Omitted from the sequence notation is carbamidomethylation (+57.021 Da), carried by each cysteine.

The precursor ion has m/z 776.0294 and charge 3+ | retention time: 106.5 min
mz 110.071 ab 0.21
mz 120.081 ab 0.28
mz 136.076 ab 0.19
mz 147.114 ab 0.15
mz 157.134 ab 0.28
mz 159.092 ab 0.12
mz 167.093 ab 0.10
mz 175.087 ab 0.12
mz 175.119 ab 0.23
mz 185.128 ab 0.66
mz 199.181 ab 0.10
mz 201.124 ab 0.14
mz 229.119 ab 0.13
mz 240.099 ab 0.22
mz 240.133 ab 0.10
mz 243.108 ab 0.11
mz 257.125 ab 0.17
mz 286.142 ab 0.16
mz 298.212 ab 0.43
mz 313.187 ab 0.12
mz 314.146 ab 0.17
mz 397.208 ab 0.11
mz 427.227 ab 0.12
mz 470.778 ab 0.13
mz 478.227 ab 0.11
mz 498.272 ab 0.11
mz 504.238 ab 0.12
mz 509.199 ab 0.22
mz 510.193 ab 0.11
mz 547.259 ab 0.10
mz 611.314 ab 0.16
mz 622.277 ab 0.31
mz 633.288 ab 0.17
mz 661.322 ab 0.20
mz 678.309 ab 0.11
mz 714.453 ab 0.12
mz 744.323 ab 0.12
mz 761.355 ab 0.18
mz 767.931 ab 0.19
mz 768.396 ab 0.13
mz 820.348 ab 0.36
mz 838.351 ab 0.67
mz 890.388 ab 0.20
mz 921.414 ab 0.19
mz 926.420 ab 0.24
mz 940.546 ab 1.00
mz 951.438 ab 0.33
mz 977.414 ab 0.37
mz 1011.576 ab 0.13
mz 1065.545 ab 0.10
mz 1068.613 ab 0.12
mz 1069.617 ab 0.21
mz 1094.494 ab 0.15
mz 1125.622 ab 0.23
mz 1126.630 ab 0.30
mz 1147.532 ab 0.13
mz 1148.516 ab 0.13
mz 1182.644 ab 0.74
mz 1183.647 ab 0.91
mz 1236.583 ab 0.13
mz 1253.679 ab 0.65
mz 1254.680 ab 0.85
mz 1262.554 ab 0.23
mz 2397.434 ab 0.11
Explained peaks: 147.114 y1 +K, 504.238 y4 +NNE, 633.288 y5 +E, 761.355 y6 +Q, 890.388 y7 +E, 977.414 y8 +S, 1147.532 y10 +GL, 1262.554 y11 +D, 509.199 b4, 622.277 b5 +I, 838.351 b7 +SE, 951.438 b8 +I, 1236.583 b11 +IDG, 744.323 y6-NH3, 820.348 b7-H2O, 286.142 int. IDG, 110.071 H immonium
Candidate peptides:
#1 [+26.0157]-SEHEISEIIDGLSEQENNEK: 55%

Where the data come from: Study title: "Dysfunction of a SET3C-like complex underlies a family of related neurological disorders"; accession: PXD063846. The sample was obtained from Mus musculus. Sample conditions: strain: Flp-In T-REx 293; material: cells; genotype: TBLR1 knockout; treatment: bait: wild-type TBLR1-mCherry. Digestion protease: trypsin. Method used for fragmentation: HCD.